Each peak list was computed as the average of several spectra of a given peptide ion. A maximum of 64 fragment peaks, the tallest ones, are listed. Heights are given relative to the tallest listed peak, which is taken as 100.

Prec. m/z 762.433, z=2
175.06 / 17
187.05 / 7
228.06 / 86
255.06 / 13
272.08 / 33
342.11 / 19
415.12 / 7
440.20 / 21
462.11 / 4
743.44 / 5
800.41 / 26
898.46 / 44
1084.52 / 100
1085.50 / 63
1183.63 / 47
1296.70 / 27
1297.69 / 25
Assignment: NILVWVGDELLPR
Match confidence: very high
Not ruled out: none
Modified residues: none; Molecular formula: C71H114N18O19; Residues whose order the peaks leave open: N1-I2, V6-L11
Explained peaks: 175.06 y1; 228.06 b2; 255.06 y2-NH3; 272.08 y2; 440.20 b4; 898.46 y8; 1084.52 y9; 1085.50 y9 M+1; 1183.63 y10; 1296.70 y11; 1297.69 y11 M+1

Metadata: The sample originates from Zea mays. Fragmentation | HCD. The fragment scans are low resolution (about ±0.5 m/z).